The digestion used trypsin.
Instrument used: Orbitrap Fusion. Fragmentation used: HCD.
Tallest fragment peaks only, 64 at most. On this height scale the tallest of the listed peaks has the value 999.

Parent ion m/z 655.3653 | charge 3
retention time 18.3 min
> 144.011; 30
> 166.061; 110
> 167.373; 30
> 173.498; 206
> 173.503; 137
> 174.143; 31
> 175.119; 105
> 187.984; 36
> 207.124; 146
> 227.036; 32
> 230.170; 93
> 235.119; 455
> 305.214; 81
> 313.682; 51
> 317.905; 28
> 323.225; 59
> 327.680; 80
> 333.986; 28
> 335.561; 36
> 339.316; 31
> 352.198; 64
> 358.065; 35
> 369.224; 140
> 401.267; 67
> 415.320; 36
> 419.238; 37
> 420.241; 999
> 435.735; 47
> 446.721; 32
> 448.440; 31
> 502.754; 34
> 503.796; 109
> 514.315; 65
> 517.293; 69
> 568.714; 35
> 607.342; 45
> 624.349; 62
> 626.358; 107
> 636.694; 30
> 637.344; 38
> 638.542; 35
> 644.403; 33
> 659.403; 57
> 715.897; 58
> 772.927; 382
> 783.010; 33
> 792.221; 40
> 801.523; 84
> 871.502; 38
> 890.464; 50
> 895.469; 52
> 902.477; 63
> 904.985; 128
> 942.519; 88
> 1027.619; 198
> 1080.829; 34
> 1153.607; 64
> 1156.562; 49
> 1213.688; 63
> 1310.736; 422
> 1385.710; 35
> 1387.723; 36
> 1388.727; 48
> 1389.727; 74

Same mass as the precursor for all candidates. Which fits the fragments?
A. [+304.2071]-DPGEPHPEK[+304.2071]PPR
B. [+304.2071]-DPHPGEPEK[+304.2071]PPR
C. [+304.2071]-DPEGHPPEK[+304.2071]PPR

Option: B; peptide: [+304.2071]-DPHPGEPEK[+304.2071]PPR.

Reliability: very high, 99%
Peak identities: 175.119 = y1, 369.224 = y3, 801.523 = y4, 401.267 = y4^2, 1027.619 = y6, 514.315 = y6^2, 1213.688 = y8, 607.342 = y8^2, 1310.736 = y9, 772.927 = y11^2, 420.241 = b1, 517.293 = b2, 327.680 = b3^2, 352.198 = y3-NH3, 626.358 = a3, 207.124 = int PH-CO, 235.119 = int PH, 659.403 = int PEK[+304.2071], 942.519 = int PGEPEK[+304.2071], 305.214 = intact tag